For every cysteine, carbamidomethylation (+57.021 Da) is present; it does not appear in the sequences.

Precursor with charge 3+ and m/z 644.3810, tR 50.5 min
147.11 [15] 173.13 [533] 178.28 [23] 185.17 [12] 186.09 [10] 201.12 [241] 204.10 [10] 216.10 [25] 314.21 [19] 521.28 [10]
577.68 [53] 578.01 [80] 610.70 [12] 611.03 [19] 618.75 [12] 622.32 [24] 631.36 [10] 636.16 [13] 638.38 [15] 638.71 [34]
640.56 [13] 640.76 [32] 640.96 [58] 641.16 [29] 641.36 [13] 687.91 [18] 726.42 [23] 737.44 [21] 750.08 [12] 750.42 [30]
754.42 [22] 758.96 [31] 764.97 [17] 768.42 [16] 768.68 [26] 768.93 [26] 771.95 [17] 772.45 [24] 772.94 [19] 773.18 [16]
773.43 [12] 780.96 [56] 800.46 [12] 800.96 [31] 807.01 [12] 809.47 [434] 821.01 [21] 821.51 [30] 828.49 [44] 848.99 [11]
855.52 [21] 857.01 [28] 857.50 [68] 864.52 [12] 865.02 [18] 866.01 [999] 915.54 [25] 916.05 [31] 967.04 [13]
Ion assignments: none made
Proposed peptides: none found
Measured neutral mass: 1930.121 Da

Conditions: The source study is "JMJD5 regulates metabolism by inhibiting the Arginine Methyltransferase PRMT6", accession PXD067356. The study's record names Homo sapiens and Mus musculus. Peptides were produced with trypsin as the protease. Instrument: Orbitrap Fusion Lumos; fragmentation: HCD.